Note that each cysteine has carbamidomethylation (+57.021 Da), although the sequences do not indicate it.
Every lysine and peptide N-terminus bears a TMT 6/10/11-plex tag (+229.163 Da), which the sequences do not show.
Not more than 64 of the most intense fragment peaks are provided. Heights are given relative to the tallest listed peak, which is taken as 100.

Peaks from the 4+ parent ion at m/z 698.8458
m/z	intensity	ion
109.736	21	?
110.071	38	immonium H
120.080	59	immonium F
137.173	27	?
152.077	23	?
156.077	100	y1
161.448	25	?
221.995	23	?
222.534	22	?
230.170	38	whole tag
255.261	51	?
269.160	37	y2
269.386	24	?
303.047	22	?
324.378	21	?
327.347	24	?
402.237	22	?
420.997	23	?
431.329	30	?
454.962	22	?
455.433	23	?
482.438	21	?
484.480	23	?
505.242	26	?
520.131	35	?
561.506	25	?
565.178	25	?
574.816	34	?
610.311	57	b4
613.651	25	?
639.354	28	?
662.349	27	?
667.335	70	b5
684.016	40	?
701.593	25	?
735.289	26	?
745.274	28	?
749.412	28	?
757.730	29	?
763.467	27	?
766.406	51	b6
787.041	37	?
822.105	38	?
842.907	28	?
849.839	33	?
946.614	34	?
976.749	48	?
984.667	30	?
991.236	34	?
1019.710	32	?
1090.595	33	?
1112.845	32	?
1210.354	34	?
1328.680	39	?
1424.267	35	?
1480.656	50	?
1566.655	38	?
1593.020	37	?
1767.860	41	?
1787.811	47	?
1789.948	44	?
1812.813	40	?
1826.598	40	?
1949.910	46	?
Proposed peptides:
* HGADGVPPFYIHTMSTFTGFMLH	low, 60%
* something unlisted	low, 40%

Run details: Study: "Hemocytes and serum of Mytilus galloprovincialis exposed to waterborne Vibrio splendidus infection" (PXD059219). Source organism: Mytilus galloprovincialis. Digestion protease: trypsin. Instrument: LTQ Orbitrap Elite.